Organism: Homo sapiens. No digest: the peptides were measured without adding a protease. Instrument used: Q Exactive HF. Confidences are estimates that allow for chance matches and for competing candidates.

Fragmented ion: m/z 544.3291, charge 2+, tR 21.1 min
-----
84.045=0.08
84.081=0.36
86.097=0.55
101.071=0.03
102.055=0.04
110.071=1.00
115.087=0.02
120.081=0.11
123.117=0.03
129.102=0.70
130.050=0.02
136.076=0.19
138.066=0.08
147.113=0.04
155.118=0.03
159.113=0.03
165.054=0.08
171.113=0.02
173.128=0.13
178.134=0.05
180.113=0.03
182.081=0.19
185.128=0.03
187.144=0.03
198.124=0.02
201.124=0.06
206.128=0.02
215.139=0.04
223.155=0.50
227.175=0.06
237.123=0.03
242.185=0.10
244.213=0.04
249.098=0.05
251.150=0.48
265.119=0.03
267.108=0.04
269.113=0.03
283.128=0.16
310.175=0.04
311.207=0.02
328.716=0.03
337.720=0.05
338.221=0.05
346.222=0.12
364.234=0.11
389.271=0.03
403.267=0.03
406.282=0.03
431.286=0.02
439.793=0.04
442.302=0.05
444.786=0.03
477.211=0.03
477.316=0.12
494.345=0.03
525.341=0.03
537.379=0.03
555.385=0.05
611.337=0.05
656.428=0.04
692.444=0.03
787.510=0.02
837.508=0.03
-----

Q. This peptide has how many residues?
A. Its length is 9 residues.

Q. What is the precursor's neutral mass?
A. M = (m/z − 1.00728) × 2 = 1086.644 Da.

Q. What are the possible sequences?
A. HLLLKSLTY
Est. probability: 0.99
Not ruled out: none found

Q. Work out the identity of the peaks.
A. 110.071 (Imm-H), 86.097 (Imm-L/I), 223.155 (a2), 251.150 (b2), 84.081 (Imm-K-NH3), 136.076 (Imm-Y), 182.081 (y1), 283.128 (y2), 173.128 (SL-CO internal), 346.222 (b3-H2O), 477.316 (b4), 364.234 (b3), 242.185 (LK internal), 227.175 (LL internal), 201.124 (SL internal), 442.302 (LLKS internal), 611.337 (y5), 337.720 (b6-H2O 2+), 215.139 (LT internal), 187.144 (LT-CO internal), 265.119 (y2-H2O), 837.508 (y7), 444.786 (b8-H2O 2+), 403.267 (b7 2+), 692.444 (b6), 787.510 (b7-H2O)

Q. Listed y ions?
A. y1, y2, y5 and y7.

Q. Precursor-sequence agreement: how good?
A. With a calculated m/z of 544.3291, the error comes to -0.1 ppm.